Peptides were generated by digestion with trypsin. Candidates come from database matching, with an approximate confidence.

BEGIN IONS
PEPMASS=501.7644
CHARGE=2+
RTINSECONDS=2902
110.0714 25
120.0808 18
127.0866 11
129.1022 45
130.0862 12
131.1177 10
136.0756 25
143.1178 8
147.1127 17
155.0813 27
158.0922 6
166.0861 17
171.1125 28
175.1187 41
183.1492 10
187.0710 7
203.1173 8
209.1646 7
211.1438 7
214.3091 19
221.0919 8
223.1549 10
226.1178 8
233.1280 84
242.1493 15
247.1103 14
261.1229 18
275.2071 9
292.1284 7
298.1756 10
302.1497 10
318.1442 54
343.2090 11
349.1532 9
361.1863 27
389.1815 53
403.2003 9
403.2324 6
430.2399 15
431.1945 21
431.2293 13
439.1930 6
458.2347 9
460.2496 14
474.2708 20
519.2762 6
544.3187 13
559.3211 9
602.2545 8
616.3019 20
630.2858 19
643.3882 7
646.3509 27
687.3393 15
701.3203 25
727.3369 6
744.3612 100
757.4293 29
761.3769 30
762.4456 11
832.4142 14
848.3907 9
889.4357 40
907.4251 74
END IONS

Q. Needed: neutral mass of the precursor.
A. 1001.514 Da; that is (m/z − 1.00728) times 2.

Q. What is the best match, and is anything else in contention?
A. IGAN[Deamidated]SVGVER - near certain, 99%

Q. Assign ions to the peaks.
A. 175.1187 = y1, 403.2324 = y3, 460.2496 = y4, 559.3211 = y5, 646.3509 = y6, 761.3769 = y7, 832.4142 = y8, 889.4357 = y9, 171.1125 = b2, 242.1493 = b3, 158.0922 = y1-17, 143.1178 = a2

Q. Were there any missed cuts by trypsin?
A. It has none.

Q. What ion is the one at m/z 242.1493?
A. The ion b3 gives the peak at m/z 242.1493; it corresponds to the first 3 residues (IGA), charge 1+.

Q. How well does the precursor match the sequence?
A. The computed m/z is 501.7644; the error is therefore +0.1 ppm.